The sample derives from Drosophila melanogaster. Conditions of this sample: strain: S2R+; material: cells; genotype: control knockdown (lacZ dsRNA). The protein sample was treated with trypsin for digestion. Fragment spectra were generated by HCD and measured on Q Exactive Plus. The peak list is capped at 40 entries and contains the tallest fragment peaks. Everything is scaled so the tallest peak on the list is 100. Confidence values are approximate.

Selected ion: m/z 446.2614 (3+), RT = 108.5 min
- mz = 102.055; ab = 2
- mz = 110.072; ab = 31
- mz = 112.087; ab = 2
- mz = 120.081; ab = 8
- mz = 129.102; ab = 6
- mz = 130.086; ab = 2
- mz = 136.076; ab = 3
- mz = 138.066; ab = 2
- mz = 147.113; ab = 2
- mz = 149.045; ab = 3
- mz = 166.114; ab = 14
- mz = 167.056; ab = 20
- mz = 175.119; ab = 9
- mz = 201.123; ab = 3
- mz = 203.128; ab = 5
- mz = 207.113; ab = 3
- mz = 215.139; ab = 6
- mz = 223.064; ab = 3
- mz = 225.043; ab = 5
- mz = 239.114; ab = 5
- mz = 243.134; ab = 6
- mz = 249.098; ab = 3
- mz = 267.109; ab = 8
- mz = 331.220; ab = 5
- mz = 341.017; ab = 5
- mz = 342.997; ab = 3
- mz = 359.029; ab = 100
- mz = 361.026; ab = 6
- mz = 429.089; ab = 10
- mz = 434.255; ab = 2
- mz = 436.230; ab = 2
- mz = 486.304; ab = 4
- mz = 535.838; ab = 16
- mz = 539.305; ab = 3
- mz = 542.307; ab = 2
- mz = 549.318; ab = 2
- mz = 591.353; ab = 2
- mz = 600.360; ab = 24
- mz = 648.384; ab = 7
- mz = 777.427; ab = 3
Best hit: HEVVSLLLDRR (prob. 99%)
PTMs: none
Molecular formula: C58H101N19O17
Theoretical neutral mass: 1335.7623 Da
Precursor mass error: +0.1 ppm
Matched intensity: 37%
Stretches of unproven order: V4-D9
Peak identities:
y1	175.12
y2	331.22
y2 2+	166.11
y8 2+	486.30
y9 2+	535.84
y10 2+	600.36
b2	267.11
y4-NH3	542.31
y10-H2O 2+	591.35
b2-H2O	249.10
a2	239.11
imm. E	102.06
imm. H	110.07
imm. R-NH3	112.09